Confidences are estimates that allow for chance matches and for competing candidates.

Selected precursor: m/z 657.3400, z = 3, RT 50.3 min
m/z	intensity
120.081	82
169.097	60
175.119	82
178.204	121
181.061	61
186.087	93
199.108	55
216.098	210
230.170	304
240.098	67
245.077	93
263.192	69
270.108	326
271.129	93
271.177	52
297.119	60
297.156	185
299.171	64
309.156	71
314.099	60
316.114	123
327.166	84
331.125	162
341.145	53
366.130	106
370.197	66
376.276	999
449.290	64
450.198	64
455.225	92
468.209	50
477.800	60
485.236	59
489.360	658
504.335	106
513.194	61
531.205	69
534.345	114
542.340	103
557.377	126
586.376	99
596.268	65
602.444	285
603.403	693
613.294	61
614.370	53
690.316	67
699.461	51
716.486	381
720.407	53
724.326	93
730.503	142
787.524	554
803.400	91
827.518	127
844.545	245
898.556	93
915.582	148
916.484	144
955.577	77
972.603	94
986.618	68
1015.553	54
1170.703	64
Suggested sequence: SQDEAPGDPTQQLNLK[+229.1629]
Est. probability: 99%
Close rivals: none
Formula: C80[13C]4H137N22[15N]O31 | Calculated monoisotopic mass: 1968.9955 Da | Cleavages seen: 10 of 15 | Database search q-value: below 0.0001 | Protein: Fermitin family homolog 3 (Fermt3, Q8K1B8) | Residues: 386-401 | Taxon: Mus musculus | Precursor neutral mass: 1968.998 Da | Order taken from the database: S1-Q2, E4-A5, P6-D8, P9-T10
Fragment matches:
120.081	82	n/a
169.097	60	internal-AP
175.119	82	n/a
178.204	121	n/a
181.061	61	n/a
186.087	93	n/a
199.108	55	internal-PT
216.098	210	b2
230.170	304	tag ion
240.098	67	n/a
245.077	93	internal-DE
263.192	69	n/a
270.108	326	internal-PGD
271.129	93	n/a
271.177	52	n/a
297.119	60	n/a
297.156	185	n/a
299.171	64	n/a
309.156	71	internal-PTQ-18
314.099	60	b3-17
316.114	123	internal-DEA
327.166	84	internal-PTQ
331.125	162	b3
341.145	53	internal-APGD
366.130	106	n/a
370.197	66	n/a
376.276	999	y1
449.290	64	n/a
450.198	64	n/a
455.225	92	internal-PTQQ
468.209	50	internal-PGDPT
477.800	60	n/a
485.236	59	n/a
489.360	658	y2
504.335	106	n/a
513.194	61	b5-18
531.205	69	b5
534.345	114	n/a
542.340	103	n/a
557.377	126	n/a
586.376	99	y3-17
596.268	65	internal-PGDPTQ
602.444	285	n/a
603.403	693	y3
613.294	61	n/a
614.370	53	n/a
690.316	67	n/a
699.461	51	y4-17
716.486	381	y4
720.407	53	y11(2+)
724.326	93	n/a
730.503	142	n/a
787.524	554	n/a
803.400	91	n/a
827.518	127	y5-17
844.545	245	y5
898.556	93	n/a
915.582	148	n/a
916.484	144	n/a
955.577	77	y6-17
972.603	94	y6
986.618	68	n/a
1015.553	54	n/a
1170.703	64	y8

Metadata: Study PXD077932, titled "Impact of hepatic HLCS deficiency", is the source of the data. This sample is of Mus musculus origin. The sample: run type: fraction series; material: liver; genotype: Hlcs floxed; time: 24 h fasted; tmt mix: eGFP-injected control and iCre-injected Hlcs liver knockout; fraction: 23. Protein cleavage by trypsin. The mass spectrometer used was Orbitrap Fusion Lumos, with HCD as the fragmentation method.